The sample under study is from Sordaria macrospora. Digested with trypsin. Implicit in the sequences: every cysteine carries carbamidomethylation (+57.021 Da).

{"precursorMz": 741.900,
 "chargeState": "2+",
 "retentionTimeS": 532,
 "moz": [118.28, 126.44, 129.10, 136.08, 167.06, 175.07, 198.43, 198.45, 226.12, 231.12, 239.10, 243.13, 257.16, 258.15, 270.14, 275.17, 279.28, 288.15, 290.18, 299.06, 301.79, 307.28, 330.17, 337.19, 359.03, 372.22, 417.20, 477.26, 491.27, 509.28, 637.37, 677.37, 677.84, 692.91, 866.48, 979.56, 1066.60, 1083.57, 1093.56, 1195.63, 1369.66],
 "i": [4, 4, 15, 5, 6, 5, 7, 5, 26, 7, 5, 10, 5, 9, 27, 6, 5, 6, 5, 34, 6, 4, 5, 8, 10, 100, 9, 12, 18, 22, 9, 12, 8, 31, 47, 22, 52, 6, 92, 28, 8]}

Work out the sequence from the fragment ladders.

Charge 2+ and m/z 741.900 put the neutral mass of the precursor at 1481.785 Da.

y ions, from the C-terminus, starting at water plus a proton (19.018):
y2 275.17: +256.15 = a gap that may be K + Q (this step gives no order)
y3 372.22: +97.05 = P
y4 509.28: +137.06 = H
y5 637.37: +128.09 = K
y7 866.48: +229.11 = a gap that may be Q + T (this step gives no order)
y8 979.56: +113.08 = L/I
y9 1066.60: +87.04 = S
y10 1195.63: +129.03 = E
From the last y ion to the intact peptide (MH+): 287.16 = a gap, not read here

Start at 1.007 (a proton) and follow the b series from the N-terminus:
b2 175.07: +174.06 = a gap consistent with S + S
b3 288.15: +113.08 = L/I
b4 417.20: +129.05 = E

Together the steps give [174.06]LESL[229.11]KHP[256.15], with each open stretch written as its mass. L stands for leucine or isoleucine, which have the same mass.

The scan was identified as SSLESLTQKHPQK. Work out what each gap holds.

SS weighs 174.064, for the gap of 174.06.
TQ weighs 229.106, for the gap of 229.11.
QK weighs 256.154, for the gap of 256.15.
The whole peptide comes to 1481.784 Da, against 1481.785 measured.

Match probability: 0.99
Fragment ions: y2 +QK 275.17 | y3 +P 372.22 | y4 +H 509.28 | y5 +K 637.37 | y7 +TQ 866.48 | y8 +L 979.56 | y9 +S 1066.60 | y10 +E 1195.63 | b2 +SS 175.07 | b3 +L 288.15 | b4 +E 417.20 | y1-H2O 129.10 | y2-H2O 257.16 | y2-NH3 258.15 | y4-H2O 491.27 | b3-H2O 270.14 | b10-H2O 1093.56 | internal PQ 226.12 | internal LE 243.13 | internal SLE 330.17